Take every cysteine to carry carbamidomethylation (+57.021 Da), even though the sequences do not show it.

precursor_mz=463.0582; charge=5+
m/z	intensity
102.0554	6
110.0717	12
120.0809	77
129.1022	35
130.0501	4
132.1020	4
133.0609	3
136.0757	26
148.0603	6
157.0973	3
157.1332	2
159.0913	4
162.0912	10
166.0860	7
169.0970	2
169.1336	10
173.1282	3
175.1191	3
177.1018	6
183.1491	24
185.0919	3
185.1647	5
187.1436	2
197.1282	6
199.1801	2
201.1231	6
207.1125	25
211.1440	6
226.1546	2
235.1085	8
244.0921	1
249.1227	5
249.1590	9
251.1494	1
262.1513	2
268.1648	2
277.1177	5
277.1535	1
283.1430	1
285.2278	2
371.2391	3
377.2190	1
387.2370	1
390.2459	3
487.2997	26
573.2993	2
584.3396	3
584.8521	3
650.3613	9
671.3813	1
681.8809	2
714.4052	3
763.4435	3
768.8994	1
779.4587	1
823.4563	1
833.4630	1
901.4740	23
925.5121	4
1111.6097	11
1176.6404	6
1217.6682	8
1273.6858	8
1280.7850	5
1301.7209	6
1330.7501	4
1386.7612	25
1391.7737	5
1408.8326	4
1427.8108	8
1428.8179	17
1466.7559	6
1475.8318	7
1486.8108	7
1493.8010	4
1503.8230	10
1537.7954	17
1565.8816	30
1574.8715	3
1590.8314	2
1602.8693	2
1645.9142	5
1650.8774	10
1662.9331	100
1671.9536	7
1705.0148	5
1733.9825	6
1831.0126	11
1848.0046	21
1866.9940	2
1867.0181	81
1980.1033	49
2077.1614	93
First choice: FSPIGFPHKRPHFLYPKSR
Reliability: secure, 99%
Alternative assignments: none found
Matched intensity: 61% | Bond coverage: 12 of 18 | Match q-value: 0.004 | Precursor neutral mass: 2310.255 Da | Residues the ladder does not order: F1-S2, G5-F6, K9-F13
Peak assignments: 1662.9331 [y_13+], 2077.1614 [y_17+], 1867.0181 [y_15+], 120.0809 [Imm-F], 1980.1033 [y_16+], 1565.8816 [y_12+], 136.0757 [Imm-Y], 487.2997 [y_4+], 207.1125 [a_2+], 183.1491 [int PI-CO], 1428.8179 [y_11+], 110.0717 [Imm-H], 650.3613 [y_5+], 249.1590 [int LY-CO], 235.1085 [b_2+], 211.1440 [int PI], 1645.9142 [y_13-NH3+], 390.2459 [y_3+], 763.4435 [y_6+], 175.1191 [y_1+], 185.0919 [int SP], 157.0973 [int SP-CO], 262.1513 [y_2+], 226.1546 [int PK], 268.1648 [int PIG], 823.4563 [y_13-NH3++], 277.1535 [int LY]

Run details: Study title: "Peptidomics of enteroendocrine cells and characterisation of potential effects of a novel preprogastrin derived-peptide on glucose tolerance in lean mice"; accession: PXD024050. Sampled organism(s): Mus musculus. Take into account that no protease digestion was applied to these peptides. The instrument used was Q Exactive.